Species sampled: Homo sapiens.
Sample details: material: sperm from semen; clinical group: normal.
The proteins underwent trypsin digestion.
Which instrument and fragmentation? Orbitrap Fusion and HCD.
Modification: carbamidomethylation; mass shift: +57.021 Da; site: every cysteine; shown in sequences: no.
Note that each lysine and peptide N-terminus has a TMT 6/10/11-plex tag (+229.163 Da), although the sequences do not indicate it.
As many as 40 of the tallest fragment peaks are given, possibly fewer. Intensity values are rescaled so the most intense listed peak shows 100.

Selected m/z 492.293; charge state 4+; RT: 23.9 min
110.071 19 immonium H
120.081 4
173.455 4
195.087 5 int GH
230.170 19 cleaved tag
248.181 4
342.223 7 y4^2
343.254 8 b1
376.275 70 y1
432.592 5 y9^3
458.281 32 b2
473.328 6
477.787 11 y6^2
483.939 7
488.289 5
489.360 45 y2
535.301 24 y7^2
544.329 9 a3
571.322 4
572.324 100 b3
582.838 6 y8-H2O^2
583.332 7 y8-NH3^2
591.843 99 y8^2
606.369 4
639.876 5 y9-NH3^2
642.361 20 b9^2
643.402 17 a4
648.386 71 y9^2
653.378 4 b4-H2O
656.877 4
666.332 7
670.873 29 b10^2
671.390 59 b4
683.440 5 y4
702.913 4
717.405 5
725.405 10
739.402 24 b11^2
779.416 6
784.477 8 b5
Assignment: LDNVLLDRDGHIK
Match confidence: confident
Modified residues: only the fixed ones
Formula: C81[13C]8H150N22[15N]2O25
Calculated mass: 1965.1413 Da
Bond coverage: 11 of 12
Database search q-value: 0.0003
Protein match: Protein kinase C delta type (PRKCD, Q05655)
Protein positions: 476-488
Taxon: Homo sapiens
Residues whose order the peaks leave open: R8-D9